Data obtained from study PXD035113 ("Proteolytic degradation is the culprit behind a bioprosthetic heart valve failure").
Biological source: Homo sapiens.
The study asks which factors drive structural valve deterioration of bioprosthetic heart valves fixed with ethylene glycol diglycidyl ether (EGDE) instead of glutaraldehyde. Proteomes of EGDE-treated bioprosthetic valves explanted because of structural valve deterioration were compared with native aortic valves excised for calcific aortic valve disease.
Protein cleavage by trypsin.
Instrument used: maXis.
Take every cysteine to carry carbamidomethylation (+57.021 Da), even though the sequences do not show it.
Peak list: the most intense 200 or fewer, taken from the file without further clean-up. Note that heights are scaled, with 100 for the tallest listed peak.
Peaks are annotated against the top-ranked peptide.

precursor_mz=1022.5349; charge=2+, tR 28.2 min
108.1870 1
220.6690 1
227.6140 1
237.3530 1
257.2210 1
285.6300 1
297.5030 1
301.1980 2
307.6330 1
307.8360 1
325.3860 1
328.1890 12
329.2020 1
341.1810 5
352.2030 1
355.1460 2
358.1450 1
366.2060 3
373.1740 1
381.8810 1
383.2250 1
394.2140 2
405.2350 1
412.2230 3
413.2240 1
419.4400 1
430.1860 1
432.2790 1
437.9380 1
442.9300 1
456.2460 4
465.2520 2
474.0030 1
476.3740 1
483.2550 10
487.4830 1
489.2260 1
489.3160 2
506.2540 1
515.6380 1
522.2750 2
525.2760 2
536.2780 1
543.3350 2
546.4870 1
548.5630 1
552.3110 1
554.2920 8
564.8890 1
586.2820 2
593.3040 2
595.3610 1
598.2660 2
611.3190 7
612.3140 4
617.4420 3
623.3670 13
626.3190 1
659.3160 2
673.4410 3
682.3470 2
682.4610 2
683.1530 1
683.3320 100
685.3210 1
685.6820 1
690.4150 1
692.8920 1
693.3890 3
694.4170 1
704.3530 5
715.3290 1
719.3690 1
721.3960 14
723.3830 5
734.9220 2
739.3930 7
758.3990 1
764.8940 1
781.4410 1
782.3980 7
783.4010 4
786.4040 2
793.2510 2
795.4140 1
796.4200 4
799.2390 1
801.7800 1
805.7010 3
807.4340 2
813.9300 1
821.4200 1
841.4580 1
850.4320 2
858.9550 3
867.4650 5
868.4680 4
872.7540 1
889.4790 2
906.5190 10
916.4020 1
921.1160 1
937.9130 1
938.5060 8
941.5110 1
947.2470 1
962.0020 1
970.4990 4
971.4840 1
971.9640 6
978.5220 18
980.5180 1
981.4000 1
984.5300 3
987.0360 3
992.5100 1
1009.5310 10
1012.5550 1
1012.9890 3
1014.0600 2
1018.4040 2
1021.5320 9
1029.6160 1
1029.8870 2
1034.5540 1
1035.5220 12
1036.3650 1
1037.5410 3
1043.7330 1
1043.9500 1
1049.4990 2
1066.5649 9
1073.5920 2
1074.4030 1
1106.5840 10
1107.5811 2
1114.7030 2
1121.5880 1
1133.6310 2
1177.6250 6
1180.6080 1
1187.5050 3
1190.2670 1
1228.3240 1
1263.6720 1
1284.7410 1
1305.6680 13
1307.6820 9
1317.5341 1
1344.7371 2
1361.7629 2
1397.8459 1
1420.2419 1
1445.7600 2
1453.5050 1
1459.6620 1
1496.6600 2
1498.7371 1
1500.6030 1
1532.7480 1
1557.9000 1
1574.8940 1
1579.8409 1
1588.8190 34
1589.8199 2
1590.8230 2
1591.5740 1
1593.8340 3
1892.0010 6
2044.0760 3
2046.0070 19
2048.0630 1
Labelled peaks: 328.1890 b3+, 341.1810 int(PSVG), 355.1460 int(PPC), 412.2230 int(VQPS), 413.2240 int(VQPS) M+1, 456.2460 b4+, 483.2550 int(PSVGAA), 489.2260 y4+, 536.2780 b5-NH3+, 586.2820 y5+, 683.3320 y6+, 721.3960 b7-H2O+, 739.3930 b7+, 782.3980 y7+, 783.4010 y7+ M+1, 786.4040 y17-NH3++, 796.4200 b8+, 850.4320 b9-NH3+, 858.9550 y18++, 867.4650 b9+, 868.4680 b9+ M+1, 938.5060 b10+, 978.5220 y9+, 992.5100 b11-NH3+, 1009.5310 b11+, 1035.5220 y10+, 1066.5649 b12+, 1106.5840 y11+, 1107.5811 y11+ M+1, 1177.6250 y12+, 1305.6680 y14+, 1344.7371 b15-NH3+, 1361.7629 b15+, 1588.8190 y17+, 1589.8199 y17+ M+1, 1590.8230 y17+ M+2, 2044.0760 p+
Best candidate: (fo)-TVVQPSVGAAAGPVVPPCPGR
Assignment confidence: 0.85
Alternative assignments: nothing close
PTMs: formylation on the N-terminus
Chemical formula: C89H146N26O27S
Calculated monoisotopic mass: 2043.0571 Da
Bond coverage: 12 of 20
Species: Homo sapiens